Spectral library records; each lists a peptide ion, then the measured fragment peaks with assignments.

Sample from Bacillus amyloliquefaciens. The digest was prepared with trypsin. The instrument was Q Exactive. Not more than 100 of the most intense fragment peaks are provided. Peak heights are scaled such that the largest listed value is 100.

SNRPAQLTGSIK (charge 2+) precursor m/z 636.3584
101.0715	3	imm Q
112.0879	9	imm R-NH3
114.1034	4	?
120.5740	3	?
128.1076	28	?
129.1028	48	y1-H2O
130.0869	33	y1-NH3
136.0761	17	?
138.0922	3	?
143.1184	32	?
147.1132	50	y1
155.1185	11	?
156.0773	2	?
165.9004	2	?
165.9548	4	?
171.0774	3	?
171.1136	5	?
173.1290	77	?
175.1188	2	?
183.1135	22	?
189.0878	5	?
201.1240	41	?
202.0829	3	b2
210.3354	2	?
215.1391	3	?
233.1286	3	?
240.1357	5	?
244.1680	3	?
249.1612	3	?
252.1354	21	?
260.1975	12	y2
261.1233	4	?
270.1454	51	?
276.1037	3	?
279.0967	3	?
284.1616	10	?
288.1568	4	?
297.1566	2	internal PAQ
320.4803	3	?
327.6711	3	b6²⁺
330.1896	2	a3
347.2282	9	y3
358.1846	16	b3
370.2143	3	?
373.2450	3	?
384.2097	3	b7²⁺
386.1975	3	?
398.2171	3	?
404.2534	5	y4
418.1876	4	?
425.7340	3	b8-H2O²⁺
434.7405	9	b8²⁺
445.2356	10	?
463.2493	4	b9²⁺
489.2248	37	?
497.7605	4	b10-H2O²⁺
505.2990	6	y5
506.7546	3	b10²⁺
507.2673	3	?
604.2531	35	?
618.3727	3	?
627.3522	14	parent-H2O²⁺
654.3358	12	b6
659.3117	20	?
663.6385	3	?
673.4092	3	?
676.3081	9	?
707.3564	11	?
723.3206	19	?
739.4266	5	a7
767.3124	100	?
767.4213	9	b7
868.4698	10	b8
877.4504	10	?
880.3987	22	?
885.4765	10	?
906.4146	4	?
914.5364	14	y9
923.4509	18	?
925.4878	11	b9
967.4316	80	?
984.5238	15	a10
994.5140	19	b10-H2O
996.4988	4	?
1012.5256	39	b10
1068.4805	22	?
1097.6107	41	a11
1098.0851	3	?
1125.6182	18	b11
1126.5963	15	?
1143.6023	3	?
1168.9395	3	?
Confidence: 0.99

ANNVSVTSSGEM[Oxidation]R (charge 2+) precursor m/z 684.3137
104.0527	2	imm M
129.1020	6	?
130.0860	2	?
136.0754	5	?
141.0654	6	?
147.1011	11	?
147.1116	3	?
158.0929	2	a2
159.1120	1	internal VS-CO
167.0550	2	?
169.0603	8	b2-NH3
169.0967	3	internal VS-H2O
175.1182	5	y1
186.0871	58	b2
186.1230	18	internal NV-CO
187.1073	2	internal VS
214.1189	8	internal NV
225.0419	3	?
229.0930	9	internal NN
230.1491	2	?
239.0945	6	?
240.1339	1	?
255.1063	2	?
257.0881	2	?
258.1548	6	y2-CH4SO
266.1130	1	?
272.1346	8	a3
278.1127	9	?
282.1192	2	b3-H2O
283.1028	14	b3-NH3
283.1352	2	?
285.0090	2	?
294.1473	7	?
299.0620	3	?
300.1299	54	b3
311.1334	2	?
322.1527	5	y2
328.1600	2	internal NNV
337.1489	16	?
343.2335	3	?
353.1924	2	?
354.1768	14	?
355.0706	10	?
356.1552	2	?
359.0282	23	?
360.0266	2	?
369.1504	2	?
371.2048	12	a4
380.1541	2	?
382.1712	2	b4-NH3
383.1882	1	?
391.1965	5	?
399.1982	13	b4
407.2290	2	?
423.1993	2	?
424.1841	2	?
429.0872	9	?
434.1656	5	y3-NH3
444.2172	2	y4-CH4SO
451.1920	7	y3
452.1793	2	?
461.1955	1	?
468.2219	5	b5-H2O
469.2054	5	b5-NH3
479.2223	1	?
480.2799	16	?
486.2268	3	b5
508.2164	5	y4
531.2503	7	y5-CH4SO
534.2368	1	?
551.2470	2	?
568.2802	2	?
585.2938	1	b6
595.2508	8	y5
618.2836	15	y6-CH4SO
620.3395	21	?
667.2972	2	?
675.2982	1	parent-H2O²⁺
682.2814	16	y6
702.3337	3	?
719.2144	2	?
719.3306	45	y7-CH4SO
760.3080	2	?
783.3286	46	y7
785.3176	1	?
809.3680	2	?
818.3967	22	y8-CH4SO
882.3979	21	y8
887.4105	3	?
902.3750	2	?
905.4305	100	y9-CH4SO
951.4123	2	y9-H2O
952.4091	2	y9-NH3
969.4290	82	y9
970.2408	2	?
1004.4982	14	y10-CH4SO
1068.4830	7	y10
1118.5371	2	y11-CH4SO
1119.5336	2	?
1182.5251	2	y11
Confidence: 0.99

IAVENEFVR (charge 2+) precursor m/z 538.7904
120.0809	36	imm F
157.1337	32	a2
175.1179	30	y1
185.1282	32	b2
300.0626	32	?
301.0604	51	?
307.0838	24	?
664.3363	36	y5
686.3760	29	?
715.4405	26	?
793.3749	50	y6
892.4491	100	y7
963.4833	45	y8
Confidence: 0.99

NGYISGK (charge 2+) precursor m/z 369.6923
101.0711	14	?
102.0547	8	?
110.0714	13	?
115.0866	5	?
120.0807	82	?
127.0499	15	?
129.0657	4	?
129.1021	66	y1-H2O
130.0860	60	y1-NH3
130.0959	2	?
136.0754	75	imm Y
141.0657	24	?
143.1173	9	?
144.0765	12	a2
145.0967	9	?
147.1125	81	y1
155.0452	6	b2-NH3
155.0811	5	?
158.0923	4	?
159.0761	10	?
166.0612	3	?
168.0766	6	?
169.0606	13	?
172.0709	13	b2
173.0919	9	?
175.1183	20	?
186.0872	12	?
186.1226	9	y2-H2O
187.0713	6	?
191.1174	15	?
193.0967	5	?
201.1222	3	?
204.1337	36	y2
207.1121	3	?
214.1293	4	?
223.1546	5	?
226.1184	2	?
231.0763	27	?
234.1228	3	?
234.1443	4	?
235.1064	9	?
240.1342	6	internal ISG-H2O
246.1264	8	?
246.1526	3	?
247.1072	7	?
248.1600	2	?
249.1592	11	?
251.1489	8	?
258.1441	15	internal ISG
259.0706	17	?
260.1959	13	?
261.1552	6	?
263.1021	4	?
273.0864	25	?
273.1158	2	?
273.1535	5	y3-H2O
276.0974	5	?
276.1534	11	?
277.1180	5	?
289.1617	6	?
290.1132	8	?
290.1454	17	?
291.1657	100	y3
296.1334	12	?
297.1178	24	?
301.0810	17	?
301.1510	2	?
312.6968	4	?
333.2022	6	?
335.1338	4	b3
344.1597	6	?
352.6652	5	?
359.6955	5	?
360.1967	6	?
361.1965	8	?
386.2391	5	y4-H2O
387.1869	9	?
402.2462	2	?
404.2498	59	y4
405.1723	2	?
415.1605	11	?
417.2550	3	?
423.2578	5	?
431.2026	6	?
436.2358	6	?
444.2338	2	?
459.1974	16	?
466.2768	9	?
503.2408	4	?
520.1982	16	?
530.3373	2	?
534.2917	2	?
552.2645	11	?
565.2694	8	?
567.3129	7	y5
591.2719	9	?
624.3322	16	y6
634.3181	7	?
636.3095	5	?
667.2840	12	?
Confidence: 0.99